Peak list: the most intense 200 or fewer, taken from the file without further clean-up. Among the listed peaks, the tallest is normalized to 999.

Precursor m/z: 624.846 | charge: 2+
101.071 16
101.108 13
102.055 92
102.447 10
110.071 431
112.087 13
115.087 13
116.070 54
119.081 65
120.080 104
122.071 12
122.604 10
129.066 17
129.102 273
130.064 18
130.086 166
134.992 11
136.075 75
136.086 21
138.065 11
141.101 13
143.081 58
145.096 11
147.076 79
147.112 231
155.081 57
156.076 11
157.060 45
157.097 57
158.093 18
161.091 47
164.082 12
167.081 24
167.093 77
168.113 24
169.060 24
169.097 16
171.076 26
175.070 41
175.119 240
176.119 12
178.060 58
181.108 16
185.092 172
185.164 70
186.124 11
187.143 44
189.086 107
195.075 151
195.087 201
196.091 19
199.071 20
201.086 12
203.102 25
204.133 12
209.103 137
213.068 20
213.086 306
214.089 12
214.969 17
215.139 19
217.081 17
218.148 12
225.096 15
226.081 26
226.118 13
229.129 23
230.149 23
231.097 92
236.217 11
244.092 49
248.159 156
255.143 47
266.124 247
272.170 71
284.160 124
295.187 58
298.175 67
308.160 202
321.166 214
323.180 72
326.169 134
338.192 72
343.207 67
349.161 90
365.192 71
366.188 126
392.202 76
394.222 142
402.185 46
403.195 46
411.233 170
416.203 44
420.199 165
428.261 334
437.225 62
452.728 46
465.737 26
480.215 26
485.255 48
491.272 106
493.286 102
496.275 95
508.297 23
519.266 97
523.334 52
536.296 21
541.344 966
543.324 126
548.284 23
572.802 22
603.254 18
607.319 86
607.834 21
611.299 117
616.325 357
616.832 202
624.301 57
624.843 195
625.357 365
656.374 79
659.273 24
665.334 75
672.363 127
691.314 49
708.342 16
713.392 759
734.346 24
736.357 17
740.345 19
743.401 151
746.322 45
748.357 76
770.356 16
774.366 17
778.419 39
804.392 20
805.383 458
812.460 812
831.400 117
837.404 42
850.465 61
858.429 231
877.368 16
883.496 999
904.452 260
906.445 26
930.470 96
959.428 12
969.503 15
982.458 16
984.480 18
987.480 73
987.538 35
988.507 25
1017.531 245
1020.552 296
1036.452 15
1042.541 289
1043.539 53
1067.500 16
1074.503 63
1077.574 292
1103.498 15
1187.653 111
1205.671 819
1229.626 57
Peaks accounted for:
101.108: imm(K)
110.071: imm(H)
112.087: imm(R-NH3)
129.102: int(VG-CO)
155.081: int(PG)
157.097: int(VG)
158.093: y1-NH3
167.093: int(GH-CO)
175.119: y1
181.108: int(HA-CO)
195.087: int(GH)
196.091: int(GH) iso1
209.103: int(HA)
229.129: b2
266.124: int(GHA)
326.169: int(DIP)
338.192: a3
349.161: b3-NH3
365.192: int(GHAV)
366.188: b3
411.233: y4-NH3
420.199: b4-NH3
428.261: y4
437.225: b4
508.297: a5
519.266: b5-NH3
536.296: b5
541.344: y5
616.325: p-NH3^2
616.832: p-NH3^2 iso1
624.843: p^2
656.374: y6
691.314: b7-NH3
708.342: b7
713.392: y7
804.392: b8-NH3
812.460: y8
883.496: y9
1020.552: y10
1077.574: y11
Peptide matches: {"(+43.01)-KGHAVGDIPGVR": "fairly confident", "K(+43.01)GHAVGDIPGVR": "doubtful"}
These differ only in where the modification sits.
Chemical formula: C53H89N19O16
Calculated monoisotopic mass: 1247.6735 Da
Intensity explained: 47%
Bonds covered: 9 of 11
Taxon: Homo sapiens
Neutral mass: 1247.677 Da

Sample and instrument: The sample analysed here came from Homo sapiens. Affinity-based chemoproteomics was used to find protein targets of the G9a/GLP inhibitor UNC0638 and its inactive control UNC0737. A biotinylated UNC0638 analogue on streptavidin beads enriched binders from MCF7 or PBMC lysates pre-incubated with DMSO, UNC0638 or UNC0737 as competitors. Recorded for this sample: strain: peripheral blood mononuclear cells; material: whole cell lysate; extract: affinity pull-down on immobilised UNC0965 (biotinylated UNC0638). The proteins underwent trypsin digestion. Measured on Q Exactive. Fragment m/z values are singly charged equivalents where a charge could be assigned, and as recorded otherwise.